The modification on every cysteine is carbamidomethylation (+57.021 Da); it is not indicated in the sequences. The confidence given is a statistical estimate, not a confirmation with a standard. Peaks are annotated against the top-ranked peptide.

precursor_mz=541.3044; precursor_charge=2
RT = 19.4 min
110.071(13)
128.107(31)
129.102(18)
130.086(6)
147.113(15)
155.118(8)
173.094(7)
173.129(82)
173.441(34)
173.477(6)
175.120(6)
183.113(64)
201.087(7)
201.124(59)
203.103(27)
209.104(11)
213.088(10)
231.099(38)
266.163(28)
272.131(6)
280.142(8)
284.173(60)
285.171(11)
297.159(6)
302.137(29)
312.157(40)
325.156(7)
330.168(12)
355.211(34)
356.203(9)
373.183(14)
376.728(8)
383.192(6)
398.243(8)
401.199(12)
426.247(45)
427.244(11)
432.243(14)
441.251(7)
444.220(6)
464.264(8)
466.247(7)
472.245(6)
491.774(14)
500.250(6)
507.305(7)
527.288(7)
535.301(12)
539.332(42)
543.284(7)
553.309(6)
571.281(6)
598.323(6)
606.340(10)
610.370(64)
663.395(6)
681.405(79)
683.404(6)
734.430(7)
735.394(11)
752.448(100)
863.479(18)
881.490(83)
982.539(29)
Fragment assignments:
147.113 → y1 +K
284.173 → y2 +H
355.211 → y3 +A
426.247 → y4 +A
539.332 → y5 +L
610.370 → y6 +A
681.405 → y7 +A
752.448 → y8 +A
376.728 → y8++
881.490 → y9 +E
441.251 → y9++
982.539 → y10 +T
491.774 → y10++
201.124 → b2 +VT
330.168 → b3 +E
401.199 → b4 +A
472.245 → b5 +A
543.284 → b6 +A
129.102 → y1-H2O
130.086 → y1-NH3
266.163 → y2-H2O
863.479 → y9-H2O
432.243 → y9-H2O++
183.113 → b2-H2O
312.157 → b3-H2O
383.192 → b4-H2O
173.129 → a2
173.094 → EA-CO internal
201.087 → EA internal
203.103 → TE-CO internal
209.104 → AH internal
213.088 → TE-H2O internal
231.099 → TE internal
280.142 → AAH internal
302.137 → TEA internal
110.071 → Imm-H
Proposed peptides: {"VTEAAALAAHK": "99%"}
Precursor mass error: +1.4 ppm
Share of listed intensity explained: 81%
Cleavages seen: 10 of 10
Source protein: Fructose-1,6-bisphosphatase (glpX, D5RCD7)
Taxon: Fusobacterium nucleatum
Order taken from the database: none

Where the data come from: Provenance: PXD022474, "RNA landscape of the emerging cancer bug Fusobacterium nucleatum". The biological source of the sample is Fusobacterium nucleatum subsp. nucleatum ATCC 23726. Recorded for this sample: strain: ATCC 23726. enzyme=trypsin. MS2 spectra: HCD, acquired on Orbitrap Fusion.